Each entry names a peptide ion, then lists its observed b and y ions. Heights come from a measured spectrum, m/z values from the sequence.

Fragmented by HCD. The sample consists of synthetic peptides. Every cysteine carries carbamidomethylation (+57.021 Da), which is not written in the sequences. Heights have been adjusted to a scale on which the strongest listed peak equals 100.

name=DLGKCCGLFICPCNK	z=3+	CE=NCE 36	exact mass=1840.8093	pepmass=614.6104
mass/charge	relative abundance	annotation
147.11	47	y1
229.12	15	b2
261.16	18	y2
421.19	10	y3
518.24	100	y4
678.27	39	y5
791.34	40	b13²⁺
791.35	40	y6
904.40	13	b8
938.42	16	y7

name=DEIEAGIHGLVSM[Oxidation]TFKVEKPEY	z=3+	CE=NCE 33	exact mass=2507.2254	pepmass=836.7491
mass/charge	relative abundance	annotation
182.08	6	y1
245.08	100	b2
311.12	4	y2
358.16	26	b3
408.18	65	y3
446.74	3	y7²⁺
487.20	12	b4
518.26	2	b10²⁺
520.28	2	y8²⁺
536.27	13	y4
558.24	4	b5
567.79	1	b11²⁺
570.80	1	y9²⁺
611.31	1	b12²⁺
615.26	9	b6
644.32	1	y10²⁺
665.31	6	y5
728.35	2	b7
737.37	1	y12²⁺
764.38	7	y6
793.91	1	y13²⁺
822.42	5	y14²⁺
865.41	4	b8
890.95	8	y15²⁺
892.48	8	y7
922.43	3	b9
976.00	2	y17²⁺
1011.52	2	y18²⁺
1035.51	5	b10
1039.55	2	y8
1051.04	1	b19²⁺
1076.04	2	y19²⁺
1132.59	1	y20²⁺
1134.58	2	b11
1140.59	2	y9

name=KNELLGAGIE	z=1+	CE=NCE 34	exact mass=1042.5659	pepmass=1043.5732
mass/charge	relative abundance	annotation
148.06	7	y1
243.15	45	b2
261.14	8	y2
318.17	6	y3
372.19	46	b3
389.20	9	y4
446.22	11	y5
485.27	83	b4
559.31	22	y6
598.36	100	b5
655.38	33	b6
672.39	8	y7
726.41	67	b7
783.44	53	b8
801.44	2	y8
896.52	57	b9

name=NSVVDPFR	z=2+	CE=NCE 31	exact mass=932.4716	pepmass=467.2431
mass/charge	relative abundance	annotation
175.12	7	y1
202.08	18	b2
301.15	17	b3
317.17	1	y5²⁺
322.19	1	y2
419.24	100	y3
534.27	25	y4
633.34	63	y5
732.40	28	y6
819.44	6	y7

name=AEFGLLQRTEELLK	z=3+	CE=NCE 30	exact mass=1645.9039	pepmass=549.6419
mass/charge	relative abundance	annotation
147.11	8	y1
201.09	23	b2
260.20	5	y2
348.16	1	b3
373.28	2	y3
444.76	1	y7²⁺
502.32	1	y4
508.79	4	y8²⁺
565.33	12	y9²⁺
621.87	7	y10²⁺
650.39	39	y11²⁺
723.92	100	y12²⁺
732.41	1	y6
788.44	9	y13²⁺
888.51	1	y7
1016.55	1	b9
1016.57	1	y8
1129.66	1	y9

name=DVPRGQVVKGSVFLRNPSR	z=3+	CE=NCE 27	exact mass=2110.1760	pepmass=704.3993
mass/charge	relative abundance	annotation
175.12	100	y1
215.10	12	b2
359.20	15	y3
468.26	20	b4
473.25	24	y4
566.81	14	y10²⁺
680.40	15	y12²⁺
752.40	22	b7
819.98	15	b15²⁺
822.47	56	y15²⁺
851.47	31	b8
969.04	45	b18²⁺
1132.62	12	y10